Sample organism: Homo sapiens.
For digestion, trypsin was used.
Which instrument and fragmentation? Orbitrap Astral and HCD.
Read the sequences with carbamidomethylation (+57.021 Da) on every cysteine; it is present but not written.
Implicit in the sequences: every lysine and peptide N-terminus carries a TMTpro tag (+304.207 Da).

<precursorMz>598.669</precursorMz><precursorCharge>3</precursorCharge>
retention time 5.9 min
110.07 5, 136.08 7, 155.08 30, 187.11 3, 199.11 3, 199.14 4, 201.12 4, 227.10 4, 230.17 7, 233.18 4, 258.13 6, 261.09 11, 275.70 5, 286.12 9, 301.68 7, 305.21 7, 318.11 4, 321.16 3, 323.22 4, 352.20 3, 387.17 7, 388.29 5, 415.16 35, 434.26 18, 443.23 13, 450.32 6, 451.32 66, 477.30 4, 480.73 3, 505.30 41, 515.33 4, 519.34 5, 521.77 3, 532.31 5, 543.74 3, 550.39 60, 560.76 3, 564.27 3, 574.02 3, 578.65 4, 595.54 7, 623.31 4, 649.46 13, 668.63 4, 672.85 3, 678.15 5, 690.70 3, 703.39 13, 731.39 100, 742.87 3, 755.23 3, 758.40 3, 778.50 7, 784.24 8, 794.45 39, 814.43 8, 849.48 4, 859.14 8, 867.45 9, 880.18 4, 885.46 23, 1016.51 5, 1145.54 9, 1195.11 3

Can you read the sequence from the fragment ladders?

The 3+ precursor at m/z 598.669 corresponds to a neutral mass of 1792.985 Da.

y series, reading in from the C-terminus, initial value water plus a proton (19.018):
y1 451.32: +432.30 = K(+304.21)
y2 550.39: +99.07 = V
y3 649.46: +99.07 = V
y4 778.50: +129.04 = E
Remainder from the last y ion to MH+: 1015.49 = a gap, not read here

b series, read from the N-terminus, starting from a proton (1.007):
b1 434.26: +433.25 = E with the terminal +304.21
b2 505.30: +71.04 = A
b4 731.39: +226.09 = a gap that may be E + P (this step gives no order)
b6 885.46: +154.07 = a gap that may be G + P (this step gives no order)
b7 1016.51: +131.05 = M
b8 1145.54: +129.03 = E
From: last b ion; to: whole peptide (MH+ - H2O); difference: 630.44 = a gap, not read here

Together the steps give EA{226.09}{154.07}MEVVK, with each open stretch written as its mass.

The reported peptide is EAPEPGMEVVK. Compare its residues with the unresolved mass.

PE weighs 226.095, for the gap of 226.09.
PG weighs 154.074, for the gap of 154.07.
The peptide's calculated mass is 1792.989 Da.

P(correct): 99%
Assigned peaks: b4 (731.39) | y1 (451.32) | y2 (550.39) | b2 (505.30) | int EPGM (415.16) | int PG (155.08) | b6 (885.46) | b1 (434.26) | a4 (703.39) | y3 (649.46) | int ME (261.09) | b8 (1145.54) | int PGM (286.12) | b6-H2O (867.45) | whole tag (305.21) | y4 (778.50) | y7²⁺ (532.31) | y2²⁺ (275.70) | b7 (1016.51) | int PE (227.10) | int GME (318.11) | a2 (477.30) | int VV (199.14) | int PE-CO (199.11)